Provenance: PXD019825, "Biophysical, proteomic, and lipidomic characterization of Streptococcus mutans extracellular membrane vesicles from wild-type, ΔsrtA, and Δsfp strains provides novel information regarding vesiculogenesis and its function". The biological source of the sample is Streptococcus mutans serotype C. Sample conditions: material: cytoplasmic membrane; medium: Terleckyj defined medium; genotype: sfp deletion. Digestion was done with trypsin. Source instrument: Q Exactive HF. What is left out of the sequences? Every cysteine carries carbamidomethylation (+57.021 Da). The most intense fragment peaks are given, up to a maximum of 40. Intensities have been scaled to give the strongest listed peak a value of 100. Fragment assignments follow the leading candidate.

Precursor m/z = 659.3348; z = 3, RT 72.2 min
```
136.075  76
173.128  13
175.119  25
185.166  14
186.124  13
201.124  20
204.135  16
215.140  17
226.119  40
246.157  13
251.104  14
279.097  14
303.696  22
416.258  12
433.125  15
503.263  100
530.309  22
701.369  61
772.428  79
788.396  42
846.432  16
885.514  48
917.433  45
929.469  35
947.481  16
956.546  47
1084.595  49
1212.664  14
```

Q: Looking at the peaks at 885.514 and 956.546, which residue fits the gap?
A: Gap 71.032: alanine (A), residue mass 71.037.

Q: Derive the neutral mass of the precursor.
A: 1974.983 Da, where the mass equals 3 times (m/z − 1.00728).

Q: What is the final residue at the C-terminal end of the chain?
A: Arginine (R)

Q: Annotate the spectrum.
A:
  175.12 y(1)
  416.26 y(3)
  530.31 y(4)
  772.43 y(6)
  885.51 y(7)
  956.55 y(8)
  1084.60 y(9)
  201.12 b(2)
  173.13 a(2)

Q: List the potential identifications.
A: ISDDDSMKQAIIENLQR (90%)

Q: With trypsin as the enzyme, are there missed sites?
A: 1, located after K8.

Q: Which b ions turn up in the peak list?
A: b2.

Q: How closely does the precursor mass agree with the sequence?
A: The expected m/z is 659.3300, making the error +7.3 ppm.

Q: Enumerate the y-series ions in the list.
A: y1, y3, y4, y6, y7, y8 and y9.